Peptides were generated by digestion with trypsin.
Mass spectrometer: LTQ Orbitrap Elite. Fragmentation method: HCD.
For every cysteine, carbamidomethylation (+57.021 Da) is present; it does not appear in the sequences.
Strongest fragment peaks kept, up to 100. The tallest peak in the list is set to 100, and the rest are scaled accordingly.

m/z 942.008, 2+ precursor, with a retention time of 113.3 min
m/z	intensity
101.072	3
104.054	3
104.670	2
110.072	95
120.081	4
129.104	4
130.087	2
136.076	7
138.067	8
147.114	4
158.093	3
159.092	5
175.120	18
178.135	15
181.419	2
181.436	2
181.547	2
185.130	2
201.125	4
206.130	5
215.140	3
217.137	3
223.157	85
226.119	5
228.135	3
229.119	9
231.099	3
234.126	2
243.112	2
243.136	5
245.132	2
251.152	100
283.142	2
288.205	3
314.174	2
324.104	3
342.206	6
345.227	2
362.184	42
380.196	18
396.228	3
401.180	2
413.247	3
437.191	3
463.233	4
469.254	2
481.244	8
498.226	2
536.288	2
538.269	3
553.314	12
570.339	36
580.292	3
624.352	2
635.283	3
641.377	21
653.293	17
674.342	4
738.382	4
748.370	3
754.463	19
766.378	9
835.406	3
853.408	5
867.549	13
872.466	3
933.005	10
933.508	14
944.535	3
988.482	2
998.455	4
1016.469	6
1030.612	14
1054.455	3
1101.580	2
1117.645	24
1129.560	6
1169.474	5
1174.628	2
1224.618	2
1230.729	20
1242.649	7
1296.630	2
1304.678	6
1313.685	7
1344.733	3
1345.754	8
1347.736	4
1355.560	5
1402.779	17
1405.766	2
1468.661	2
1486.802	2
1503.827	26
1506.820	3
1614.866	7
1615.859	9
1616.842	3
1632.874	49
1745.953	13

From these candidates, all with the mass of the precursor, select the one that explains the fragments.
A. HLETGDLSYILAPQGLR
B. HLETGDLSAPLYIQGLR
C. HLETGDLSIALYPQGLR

A
Matches (b and y ions) = 26 for A, 18 for B and 20 for C.

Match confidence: 99%
Peak identities: 251.152 is b2 | 110.072 is immonium H | 223.157 is a2 | 1632.874 is y15 | 362.184 is b3-H2O | 570.339 is y5 | 1503.827 is y14 | 1117.645 is y10 | 641.377 is y6 | 1230.729 is y11 | 754.463 is y7 | 380.196 is b3 | 175.120 is y1 | 653.293 is b6 | 1402.779 is y13 | 933.508 is precursor-H2O++ isotope | 1030.612 is y9 | 867.549 is y8 | 1745.953 is y16 | 553.314 is y5-NH3 | 933.005 is precursor-H2O++ | 229.119 is internal DL | 766.378 is b7 | 1615.859 is y15-H2O isotope | 1345.754 is y12 | 481.244 is b4 | 1313.685 is b12 | 136.076 is immonium Y | 1614.866 is y15-H2O | 1242.649 is b11 | 1129.560 is b10 | 1016.469 is b9 | 243.136 is internal LE | 226.119 is internal PQ | 853.408 is b8 | 201.125 is internal LS | 738.382 is a7 | 463.233 is b4-H2O | 215.140 is internal LE-CO | 835.406 is b8-H2O | 101.072 is immonium Q | 158.093 is y1-NH3 | 538.269 is b5 | 635.283 is b6-H2O | 748.370 is b7-H2O | 231.099 is internal ET | 396.228 is internal PQGL | 288.205 is y2 | 283.142 is internal PQG | 988.482 is a9 | 345.227 is y3 | 1486.802 is y14-NH3 | 624.352 is y6-NH3 | 185.130 is internal LA